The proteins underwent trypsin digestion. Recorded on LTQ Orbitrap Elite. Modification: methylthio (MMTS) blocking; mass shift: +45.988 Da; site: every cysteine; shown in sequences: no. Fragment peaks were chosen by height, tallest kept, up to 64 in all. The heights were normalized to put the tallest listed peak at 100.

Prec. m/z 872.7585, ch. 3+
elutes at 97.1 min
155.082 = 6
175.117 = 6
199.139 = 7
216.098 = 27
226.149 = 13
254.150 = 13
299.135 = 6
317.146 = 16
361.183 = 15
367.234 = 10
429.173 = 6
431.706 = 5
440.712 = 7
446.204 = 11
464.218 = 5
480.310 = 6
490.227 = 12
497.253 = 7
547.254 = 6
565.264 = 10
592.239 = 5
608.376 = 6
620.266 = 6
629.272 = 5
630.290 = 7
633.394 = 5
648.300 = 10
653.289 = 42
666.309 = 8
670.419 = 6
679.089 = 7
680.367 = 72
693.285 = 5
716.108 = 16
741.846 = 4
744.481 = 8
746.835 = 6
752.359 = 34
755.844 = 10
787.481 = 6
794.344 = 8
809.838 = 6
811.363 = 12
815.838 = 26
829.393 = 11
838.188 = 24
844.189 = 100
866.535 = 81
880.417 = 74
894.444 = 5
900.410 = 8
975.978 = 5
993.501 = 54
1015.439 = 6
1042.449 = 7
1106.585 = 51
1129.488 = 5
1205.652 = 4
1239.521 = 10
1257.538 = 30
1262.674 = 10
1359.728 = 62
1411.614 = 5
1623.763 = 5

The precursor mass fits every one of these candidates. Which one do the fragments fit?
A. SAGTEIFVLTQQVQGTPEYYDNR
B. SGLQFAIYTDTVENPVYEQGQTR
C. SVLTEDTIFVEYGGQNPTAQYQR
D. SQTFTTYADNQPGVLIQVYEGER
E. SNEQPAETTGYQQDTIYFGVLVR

Select D (SQTFTTYADNQPGVLIQVYEGER). b and y ions that find a matching peak: 3 for A, 1 for B, 1 for C, 27 for D and 2 for E.

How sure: high
Labelled peaks: 155.082 is int(PG) | 175.117 is y1 | 216.098 is b2 | 254.150 is int(PGV) | 299.135 is b3-H2O | 317.146 is b3 | 361.183 is y3 | 367.234 is int(PGVL) | 429.173 is int(ADNQ) | 431.706 is y7-H2O++ | 440.712 is y7++ | 446.204 is b4-H2O | 464.218 is b4 | 490.227 is y4 | 497.253 is y8++ | 547.254 is b5-H2O | 565.264 is b5 | 608.376 is int(PGVLIQ) | 648.300 is b6-H2O | 653.289 is y5 | 666.309 is b6 | 680.367 is y12++ | 752.359 is y6 | 811.363 is b7-H2O | 880.417 is y7 | 894.444 is y16++ | 900.410 is b8 | 975.978 is y17++ | 993.501 is y8 | 1015.439 is b9 | 1106.585 is y9 | 1129.488 is b10 | 1205.652 is y10 | 1239.521 is b11-H2O | 1257.538 is b11 | 1262.674 is y11 | 1359.728 is y12 | 1411.614 is b13 | 1623.763 is b15